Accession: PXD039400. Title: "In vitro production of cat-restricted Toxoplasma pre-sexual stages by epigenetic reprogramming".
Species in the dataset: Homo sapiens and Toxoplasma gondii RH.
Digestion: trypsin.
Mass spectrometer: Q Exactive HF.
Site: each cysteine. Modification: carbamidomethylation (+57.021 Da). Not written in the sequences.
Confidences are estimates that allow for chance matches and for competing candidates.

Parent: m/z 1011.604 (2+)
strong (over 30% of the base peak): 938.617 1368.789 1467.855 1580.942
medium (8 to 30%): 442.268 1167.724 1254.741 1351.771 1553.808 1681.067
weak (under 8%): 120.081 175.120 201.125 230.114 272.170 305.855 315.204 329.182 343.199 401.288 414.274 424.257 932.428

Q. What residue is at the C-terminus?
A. Arginine, i.e. R.

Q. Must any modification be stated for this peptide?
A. No modification to report.

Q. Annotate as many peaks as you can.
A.
175.12  y1
401.29  y3
1167.72  y10
1254.74  y11
1368.79  y12
1467.86  y13
1580.94  y14
230.11  b3
343.20  b4
442.27  b5
1351.77  y12-NH3
424.26  b5-H2O
315.20  a4
414.27  a5

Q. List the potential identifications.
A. SAAIVLVNSTQPLLVDLLR
Match probability: 0.99

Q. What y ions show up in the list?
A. y1, y3, y10, y11, y12, y13 and y14.

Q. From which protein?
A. Transporter/permease protein (BN1205_056770, A0A125YZ39, Toxoplasma gondii), residues 20 to 38.

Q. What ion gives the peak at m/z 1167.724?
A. mz=1167.724; ion=y10; description=the last 10 residues (TQPLLVDLLR), charge 1+

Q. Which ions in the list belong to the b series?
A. b3, b4 and b5.